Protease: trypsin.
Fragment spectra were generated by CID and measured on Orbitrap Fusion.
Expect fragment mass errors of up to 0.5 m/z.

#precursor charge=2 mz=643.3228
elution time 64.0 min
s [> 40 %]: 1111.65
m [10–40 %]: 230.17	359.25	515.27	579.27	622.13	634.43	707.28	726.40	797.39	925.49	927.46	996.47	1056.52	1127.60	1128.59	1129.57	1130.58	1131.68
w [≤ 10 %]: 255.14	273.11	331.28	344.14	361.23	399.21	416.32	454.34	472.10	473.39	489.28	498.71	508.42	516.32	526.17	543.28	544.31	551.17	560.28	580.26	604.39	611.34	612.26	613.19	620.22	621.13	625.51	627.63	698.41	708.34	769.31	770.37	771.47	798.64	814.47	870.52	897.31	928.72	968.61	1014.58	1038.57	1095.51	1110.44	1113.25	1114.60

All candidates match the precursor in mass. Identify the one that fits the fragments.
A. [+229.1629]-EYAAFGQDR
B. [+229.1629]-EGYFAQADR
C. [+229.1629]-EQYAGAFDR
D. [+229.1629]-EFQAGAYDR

B

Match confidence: almost certain, 99%
Marked peaks: y3 = 361.23, y4 = 489.28, y5 = 560.28, y6 = 707.28, y7 = 870.52, y8 = 927.46, b1 = 359.25, b2 = 416.32, b3 = 579.27, b4 = 726.40, b5 = 797.39, b6 = 925.49, b7 = 996.47, b8 = 1111.65, y2-NH3 = 273.11, y3-NH3 = 344.14, y5-NH3 = 543.28, a1 = 331.28, a4 = 698.41, prec-H2O++ = 634.43, b3 iso1 = 580.26